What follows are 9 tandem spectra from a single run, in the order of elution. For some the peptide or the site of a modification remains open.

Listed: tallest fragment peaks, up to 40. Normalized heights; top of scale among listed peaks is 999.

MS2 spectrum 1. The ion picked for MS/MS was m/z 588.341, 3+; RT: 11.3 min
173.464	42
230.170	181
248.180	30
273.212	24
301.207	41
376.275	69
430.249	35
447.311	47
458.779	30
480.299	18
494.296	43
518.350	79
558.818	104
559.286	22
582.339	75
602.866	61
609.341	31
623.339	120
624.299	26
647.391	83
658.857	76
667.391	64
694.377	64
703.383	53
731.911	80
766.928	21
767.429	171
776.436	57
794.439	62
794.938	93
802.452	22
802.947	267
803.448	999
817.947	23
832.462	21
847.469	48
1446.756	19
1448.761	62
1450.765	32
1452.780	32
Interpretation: (+229.16)-AEEK(+229.16)AEEAAK(+229.16)
Assignment confidence: 99%
Not ruled out: nothing close
Modified residues: a TMT 6/10/11-plex tag on the N-terminus, a TMT 6/10/11-plex tag on K4 and a TMT 6/10/11-plex tag on K10 | Matched intensity: 41% | Bonds covered: 9 of 9 | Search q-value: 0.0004 | Order not fixed by the main ion series: none
What each peak is:
230.170 → cleaved tag
623.339 → b7^2
558.818 → b6^2
647.391 → y4
731.911 → y9^2
518.350 → y3
658.857 → b8^2
582.339 → precursor-H2O^3
376.275 → y1
694.377 → b9^2
667.391 → y8^2
602.866 → y7^2
776.436 → y5
847.469 → y6
447.311 → y2
494.296 → b5^2
301.207 → b1
430.249 → b2
458.779 → b4^2
273.212 → a1
559.286 → b3

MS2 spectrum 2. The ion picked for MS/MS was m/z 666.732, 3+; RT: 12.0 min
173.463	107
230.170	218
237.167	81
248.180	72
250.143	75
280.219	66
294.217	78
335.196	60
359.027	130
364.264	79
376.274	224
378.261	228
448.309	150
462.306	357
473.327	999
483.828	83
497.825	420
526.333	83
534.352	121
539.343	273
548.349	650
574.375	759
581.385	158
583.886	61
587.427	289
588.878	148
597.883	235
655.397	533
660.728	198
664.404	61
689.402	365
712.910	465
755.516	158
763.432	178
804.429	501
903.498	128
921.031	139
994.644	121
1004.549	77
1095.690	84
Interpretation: (+229.16)-K(+229.16)PAPAATVDDTPK(+229.16)
Assignment confidence: 99%
Not ruled out: nothing close
Modified residues: a TMT 6/10/11-plex tag on the N-terminus, a TMT 6/10/11-plex tag on K1 and a TMT 6/10/11-plex tag on K13 | Matched intensity: 84% | Bonds covered: 10 of 12 | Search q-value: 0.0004 | Order not fixed by the main ion series: P2-A3, P4-A5
What each peak is:
473.327 → y2
574.375 → y3
548.349 → b7^2
655.397 → b9^2
804.429 → y5
712.910 → b10^2
497.825 → b6^2
689.402 → y4
462.306 → b5^2
587.427 → b1
539.343 → b7-H2O^2
597.883 → b8^2
378.261 → b3^2
376.274 → y1
230.170 → cleaved tag
660.728 → precursor-H2O^3
763.432 → b11^2
755.516 → b3
588.878 → b8-H2O^2
903.498 → y6
994.644 → b6
1095.690 → b7
237.167 → y2^2
294.217 → b1^2
1004.549 → y7

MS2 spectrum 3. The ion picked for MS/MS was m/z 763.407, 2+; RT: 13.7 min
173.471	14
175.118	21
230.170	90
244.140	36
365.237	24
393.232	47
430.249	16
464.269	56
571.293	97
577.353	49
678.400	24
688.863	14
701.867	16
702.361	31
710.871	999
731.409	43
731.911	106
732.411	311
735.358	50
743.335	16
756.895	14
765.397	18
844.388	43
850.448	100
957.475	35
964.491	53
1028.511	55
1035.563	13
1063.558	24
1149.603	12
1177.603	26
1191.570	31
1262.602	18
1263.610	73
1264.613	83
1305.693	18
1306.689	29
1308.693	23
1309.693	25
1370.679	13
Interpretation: (+229.16)-AELGM(+15.99)AAC(+57.02)TK(+229.16)
Assignment confidence: 55%
Not ruled out: nothing close
What each peak is:
230.170 → cleaved tag
731.409 → precursor-CH4SO^2
430.249 → b2

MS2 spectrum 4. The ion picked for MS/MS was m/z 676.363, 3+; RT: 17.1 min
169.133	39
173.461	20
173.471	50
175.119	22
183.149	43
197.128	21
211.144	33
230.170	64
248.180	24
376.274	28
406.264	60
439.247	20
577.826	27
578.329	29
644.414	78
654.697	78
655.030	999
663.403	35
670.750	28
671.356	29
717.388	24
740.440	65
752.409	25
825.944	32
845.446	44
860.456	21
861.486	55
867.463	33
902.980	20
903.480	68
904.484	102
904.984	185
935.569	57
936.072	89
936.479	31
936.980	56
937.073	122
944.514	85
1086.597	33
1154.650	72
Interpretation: (+229.16)-M(+15.99)FGFGRPQPTSAEK(+229.16)
Assignment confidence: 90%
Not ruled out: nothing close
Modified residues: a TMT 6/10/11-plex tag on the N-terminus, oxidation on M1 and a TMT 6/10/11-plex tag on K14 | Matched intensity: 42% | Bonds covered: 5 of 13 | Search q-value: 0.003 | Order not fixed by the main ion series: G3-R6, P7-Q8, P9-E13
What each peak is:
655.030 → precursor-CH4SO^3
230.170 → cleaved tag
861.486 → y6
1086.597 → y8
825.944 → y13^2
376.274 → y1
752.409 → y12^2

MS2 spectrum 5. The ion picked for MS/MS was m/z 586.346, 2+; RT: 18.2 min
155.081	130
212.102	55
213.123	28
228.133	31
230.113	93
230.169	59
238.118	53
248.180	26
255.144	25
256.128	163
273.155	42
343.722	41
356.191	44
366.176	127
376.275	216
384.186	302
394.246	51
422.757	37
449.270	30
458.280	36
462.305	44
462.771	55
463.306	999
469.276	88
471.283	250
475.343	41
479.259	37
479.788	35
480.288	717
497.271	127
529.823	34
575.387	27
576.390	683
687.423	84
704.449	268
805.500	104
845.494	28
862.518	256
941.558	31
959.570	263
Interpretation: (+42.01)-AVPGTQISK(+229.16)
Assignment confidence: 99%
Not ruled out: nothing close
Modified residues: acetylation on the N-terminus and a TMT 6/10/11-plex tag on K9 | Matched intensity: 88% | Bonds covered: 8 of 8 | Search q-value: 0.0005 | Order not fixed by the main ion series: none
What each peak is:
463.306 → y2
480.288 → y7^2
576.390 → y3
384.186 → int. PGTQ
704.449 → y4
959.570 → y7
862.518 → y6
471.283 → y7-H2O^2
376.275 → y1
256.128 → int. PGT
155.081 → int. PG
497.271 → int. PGTQI
805.500 → y5
230.113 → int. TQ
687.423 → y4-NH3
230.169 → cleaved tag
212.102 → int. TQ-H2O
238.118 → int. PGT-H2O
394.246 → y5-H2O^2
343.722 → y4-H2O^2
422.757 → y6-H2O^2
529.823 → y8^2
941.558 → y7-H2O
213.123 → b2
845.494 → y6-NH3

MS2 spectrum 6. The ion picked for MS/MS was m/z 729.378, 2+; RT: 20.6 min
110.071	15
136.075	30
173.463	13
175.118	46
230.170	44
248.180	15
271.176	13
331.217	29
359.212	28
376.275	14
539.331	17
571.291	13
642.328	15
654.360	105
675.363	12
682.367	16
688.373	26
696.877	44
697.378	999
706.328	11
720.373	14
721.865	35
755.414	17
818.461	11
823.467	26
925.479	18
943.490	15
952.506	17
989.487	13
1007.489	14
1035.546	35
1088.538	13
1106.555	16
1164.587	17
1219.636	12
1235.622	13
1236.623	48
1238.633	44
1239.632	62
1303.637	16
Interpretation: (+229.16)-EM(+15.99)EAITSYIR
Assignment confidence: 90%
Not ruled out: nothing close
Modified residues: a TMT 6/10/11-plex tag on the N-terminus and oxidation on M2 | Matched intensity: 72% | Bonds covered: 6 of 9 | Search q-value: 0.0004 | Order not fixed by the main ion series: I5-S7, Y8-I9
What each peak is:
697.378 → precursor-CH4SO^2
175.118 → y1
230.170 → cleaved tag
1035.546 → y9-CH4SO
136.075 → Y immonium
331.217 → a1
359.212 → b1
823.467 → y7
755.414 → b5-CH4SO
952.506 → y8
1106.555 → b8-CH4SO
642.328 → b4-CH4SO
943.490 → b7-CH4SO
720.373 → precursor-H2O^2
1007.489 → b7
571.291 → b3-CH4SO
989.487 → b7-H2O
271.176 → y2-NH3
1219.636 → b9-CH4SO
706.328 → b4

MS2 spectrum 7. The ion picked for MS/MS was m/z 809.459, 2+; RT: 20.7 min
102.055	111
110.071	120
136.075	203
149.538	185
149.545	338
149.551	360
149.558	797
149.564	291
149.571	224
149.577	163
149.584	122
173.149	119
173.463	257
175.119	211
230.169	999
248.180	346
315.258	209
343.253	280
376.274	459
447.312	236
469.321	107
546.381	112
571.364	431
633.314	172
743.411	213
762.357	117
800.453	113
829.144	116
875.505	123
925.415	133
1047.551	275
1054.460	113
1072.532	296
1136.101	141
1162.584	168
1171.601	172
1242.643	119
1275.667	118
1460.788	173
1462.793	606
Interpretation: (+229.16)-IIDGDEAEVAK(+229.16)
Assignment confidence: 99%
Not ruled out: nothing close
Modified residues: a TMT 6/10/11-plex tag on the N-terminus and a TMT 6/10/11-plex tag on K11 | Matched intensity: 45% | Bonds covered: 7 of 10 | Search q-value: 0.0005 | Order not fixed by the main ion series: G4-D5, E6-E8
What each peak is:
230.169 → cleaved tag
376.274 → y1
571.364 → b3
1072.532 → b8
343.253 → b1
1047.551 → y8
447.312 → y2
743.411 → b5
315.258 → a1
1171.601 → b9
1162.584 → y9
875.505 → y6
1242.643 → b10
1275.667 → y10
800.453 → precursor-H2O^2
546.381 → y3
102.055 → E immonium

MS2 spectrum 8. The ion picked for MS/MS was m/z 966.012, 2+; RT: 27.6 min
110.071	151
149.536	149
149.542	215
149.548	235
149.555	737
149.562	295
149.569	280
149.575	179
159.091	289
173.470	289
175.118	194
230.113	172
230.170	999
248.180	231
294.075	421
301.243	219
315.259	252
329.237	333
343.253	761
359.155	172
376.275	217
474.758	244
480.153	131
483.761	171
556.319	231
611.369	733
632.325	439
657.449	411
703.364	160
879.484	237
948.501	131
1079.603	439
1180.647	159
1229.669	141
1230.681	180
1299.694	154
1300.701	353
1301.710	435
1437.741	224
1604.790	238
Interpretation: (+229.16)-VMGDAPIAYVEGPGGIR
Assignment confidence: 90%
Not ruled out: nothing close
Modified residues: a TMT 6/10/11-plex tag on the N-terminus | Matched intensity: 23% | Bonds covered: 5 of 16 | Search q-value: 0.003 | Order not fixed by the main ion series: M2-D4, P6-E11, G12-I16
What each peak is:
230.170 → cleaved tag
632.325 → b4
329.237 → b1
556.319 → y6
301.243 → a1
175.118 → y1
703.364 → b5
1299.694 → y13

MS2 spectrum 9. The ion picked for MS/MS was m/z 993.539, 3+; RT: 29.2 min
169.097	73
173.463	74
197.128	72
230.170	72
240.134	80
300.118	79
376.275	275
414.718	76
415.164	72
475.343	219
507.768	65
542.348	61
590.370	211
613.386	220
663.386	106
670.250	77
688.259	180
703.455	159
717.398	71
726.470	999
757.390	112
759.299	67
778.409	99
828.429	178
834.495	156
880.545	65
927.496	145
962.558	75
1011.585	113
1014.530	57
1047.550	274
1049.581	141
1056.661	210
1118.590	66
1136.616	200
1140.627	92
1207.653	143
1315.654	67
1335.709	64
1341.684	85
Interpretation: (+229.16)-LTDASPEAANAAPDAANIPVLGLSNK(+229.16)
Assignment confidence: 60%
Not ruled out: nothing close
What each peak is:
376.275 → y1
1056.661 → y8
1341.684 → b12
230.170 → cleaved tag
717.398 → b5
1014.530 → b8

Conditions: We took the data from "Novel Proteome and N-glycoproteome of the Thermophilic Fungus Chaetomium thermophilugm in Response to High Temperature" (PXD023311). The material is from Thermochaetoides thermophila. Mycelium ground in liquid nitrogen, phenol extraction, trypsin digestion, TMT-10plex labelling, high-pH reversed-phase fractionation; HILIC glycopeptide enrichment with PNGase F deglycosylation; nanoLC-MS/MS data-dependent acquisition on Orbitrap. Recorded for this sample: strain: CGMCC 3.17990; material: mycelium; medium: CCM medium; time: 3 days growth; temperature: 30, 50 and 55 °C mixed in one TMT set; fraction: 2. The proteins underwent trypsin digestion. For these measurements the instrument was Q Exactive Plus and fragmentation was done by HCD.